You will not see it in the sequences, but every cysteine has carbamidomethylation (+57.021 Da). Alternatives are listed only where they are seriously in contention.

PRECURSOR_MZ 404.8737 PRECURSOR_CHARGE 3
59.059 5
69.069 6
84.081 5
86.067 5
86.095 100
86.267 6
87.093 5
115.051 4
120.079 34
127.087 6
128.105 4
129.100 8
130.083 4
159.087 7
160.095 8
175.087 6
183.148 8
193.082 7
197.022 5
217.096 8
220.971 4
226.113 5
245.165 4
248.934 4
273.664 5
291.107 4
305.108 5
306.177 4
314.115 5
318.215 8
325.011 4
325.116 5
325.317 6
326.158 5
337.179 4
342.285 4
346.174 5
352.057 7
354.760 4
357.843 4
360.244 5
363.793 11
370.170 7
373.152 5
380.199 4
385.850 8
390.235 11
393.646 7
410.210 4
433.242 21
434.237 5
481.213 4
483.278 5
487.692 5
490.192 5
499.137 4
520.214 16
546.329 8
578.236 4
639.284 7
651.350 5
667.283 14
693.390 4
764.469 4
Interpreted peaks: 318.215 -> y2 +K[+43.0058]K, 433.242 -> y3 +D, 546.329 -> y4 +I, 273.664 -> y4++, 693.390 -> y5 +F, 520.214 -> b4, 667.283 -> b5 +F, 129.100 -> y1-H2O, 373.152 -> WAD internal, 84.081 -> imm K-NH3, 86.095 -> imm L/I, 120.079 -> imm F
Suggested sequence: FWADFIDK[+43.0058]K, medium, 75%; FWADFIDKK[+43.0058], very low, 15%
Localization is not certain.

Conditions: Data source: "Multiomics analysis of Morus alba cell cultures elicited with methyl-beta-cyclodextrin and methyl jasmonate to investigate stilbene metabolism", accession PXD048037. Sample origin: Morus alba. Experimental condition: material: suspension culture cells; extract: total protein, phenol extraction, tryptic digest. Cleavage enzyme: trypsin. For these measurements the instrument was 6550 iFunnel Q-TOF LC/MS and fragmentation was done by CID.